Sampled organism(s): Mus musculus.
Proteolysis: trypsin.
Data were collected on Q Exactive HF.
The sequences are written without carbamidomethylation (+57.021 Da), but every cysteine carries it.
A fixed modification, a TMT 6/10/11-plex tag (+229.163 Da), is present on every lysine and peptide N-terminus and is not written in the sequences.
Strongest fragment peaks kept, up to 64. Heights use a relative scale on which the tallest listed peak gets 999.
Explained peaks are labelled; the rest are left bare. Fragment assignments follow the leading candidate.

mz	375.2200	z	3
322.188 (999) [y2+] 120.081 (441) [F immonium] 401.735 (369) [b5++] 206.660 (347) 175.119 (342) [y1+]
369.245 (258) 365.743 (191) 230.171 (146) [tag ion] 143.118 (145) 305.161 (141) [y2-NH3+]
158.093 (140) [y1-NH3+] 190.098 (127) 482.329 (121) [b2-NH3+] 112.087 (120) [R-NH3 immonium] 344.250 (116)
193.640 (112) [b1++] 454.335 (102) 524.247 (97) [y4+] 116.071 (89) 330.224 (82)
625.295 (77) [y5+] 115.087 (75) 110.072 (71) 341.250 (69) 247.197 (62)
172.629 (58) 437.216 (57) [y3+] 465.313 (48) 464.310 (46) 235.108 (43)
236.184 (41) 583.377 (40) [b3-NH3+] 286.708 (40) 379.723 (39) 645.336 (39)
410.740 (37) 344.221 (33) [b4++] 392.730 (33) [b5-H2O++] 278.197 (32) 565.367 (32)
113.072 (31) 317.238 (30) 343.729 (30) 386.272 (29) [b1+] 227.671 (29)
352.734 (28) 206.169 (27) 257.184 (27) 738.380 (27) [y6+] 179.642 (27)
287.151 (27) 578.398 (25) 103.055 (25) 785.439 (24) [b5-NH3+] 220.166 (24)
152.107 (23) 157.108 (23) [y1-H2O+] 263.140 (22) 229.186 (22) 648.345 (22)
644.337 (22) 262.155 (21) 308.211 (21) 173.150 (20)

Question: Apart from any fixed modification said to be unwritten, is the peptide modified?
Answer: Modifications to report: none.

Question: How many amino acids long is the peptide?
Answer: 7 amino acid residues.

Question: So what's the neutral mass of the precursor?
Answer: (m/z − 1.00728) × 3 = 1122.638 Da.

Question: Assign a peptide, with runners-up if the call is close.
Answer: RITSDFR (99%)